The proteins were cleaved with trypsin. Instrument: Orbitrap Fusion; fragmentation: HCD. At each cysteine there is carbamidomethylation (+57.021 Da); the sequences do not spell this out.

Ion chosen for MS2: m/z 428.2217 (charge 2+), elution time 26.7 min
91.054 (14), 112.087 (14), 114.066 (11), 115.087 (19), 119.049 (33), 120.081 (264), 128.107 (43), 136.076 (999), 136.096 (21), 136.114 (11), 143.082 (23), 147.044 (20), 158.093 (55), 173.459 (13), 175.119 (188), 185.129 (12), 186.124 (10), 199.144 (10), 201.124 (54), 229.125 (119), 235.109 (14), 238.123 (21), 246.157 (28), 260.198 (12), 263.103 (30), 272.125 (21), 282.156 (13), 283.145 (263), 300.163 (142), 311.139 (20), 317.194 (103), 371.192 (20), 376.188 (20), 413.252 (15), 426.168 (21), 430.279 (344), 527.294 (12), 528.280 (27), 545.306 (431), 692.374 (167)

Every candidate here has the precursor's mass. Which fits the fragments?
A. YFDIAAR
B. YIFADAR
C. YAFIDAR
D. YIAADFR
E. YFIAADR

Answer A: YFDIAAR.

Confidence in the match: almost certain
Marked peaks: 136.08 Imm-Y; 545.31 y5; 430.28 y4; 120.08 Imm-F; 283.15 a2; 175.12 y1; 692.37 y6; 317.19 y3; 158.09 y1-NH3; 263.10 int. FD; 246.16 y2; 528.28 y5-NH3; 143.08 int. AA; 426.17 b3; 376.19 int. FDI; 311.14 b2; 371.19 int. DIAA; 115.09 int. AA-CO; 413.25 y4-NH3; 112.09 Imm-R-NH3; 235.11 int. FD-CO; 185.13 int. IA; 527.29 y5-H2O